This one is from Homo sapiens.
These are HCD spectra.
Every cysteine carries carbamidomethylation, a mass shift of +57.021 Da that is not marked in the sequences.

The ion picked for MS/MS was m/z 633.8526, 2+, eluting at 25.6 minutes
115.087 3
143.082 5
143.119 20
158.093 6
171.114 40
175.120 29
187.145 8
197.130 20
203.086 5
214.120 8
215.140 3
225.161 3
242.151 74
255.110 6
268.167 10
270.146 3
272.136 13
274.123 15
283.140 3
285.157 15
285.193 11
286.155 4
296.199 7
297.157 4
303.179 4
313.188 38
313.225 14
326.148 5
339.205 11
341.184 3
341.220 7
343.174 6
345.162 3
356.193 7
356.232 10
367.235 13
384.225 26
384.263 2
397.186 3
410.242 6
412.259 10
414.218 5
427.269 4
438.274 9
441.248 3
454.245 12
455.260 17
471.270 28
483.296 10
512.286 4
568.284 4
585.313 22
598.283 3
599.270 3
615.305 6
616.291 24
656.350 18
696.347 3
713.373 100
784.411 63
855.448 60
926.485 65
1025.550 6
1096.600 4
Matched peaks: [(115.087, "internal-AA-CO"), (143.082, "internal-AA"), (143.119, "a2"), (158.093, "y1-NH3"), (171.114, "b2"), (175.120, "y1"), (214.120, "internal-AAA"), (242.151, "b3"), (283.140, "internal-ANP"), (286.155, "y2-NH3"), (297.157, "internal-PAQ"), (303.179, "y2"), (313.188, "internal-AAVA"), (313.225, "a4"), (341.220, "b4"), (384.263, "a5"), (412.259, "b5"), (454.245, "y4-NH3"), (471.270, "y4"), (483.296, "b6"), (568.284, "y5-NH3"), (585.313, "y5"), (656.350, "y6"), (696.347, "y7-NH3"), (713.373, "y7"), (784.411, "y8"), (855.448, "y9"), (926.485, "y10"), (1025.550, "y11"), (1096.600, "y12")]
Rank 1: VAAVAAAGANPAQR - 99%
Modifications: none | Error: +5.2 ppm | Intensity explained: 70% | Bonds covered: 11 of 13 | Residues the ladder does not order: V1-A2, P11-A12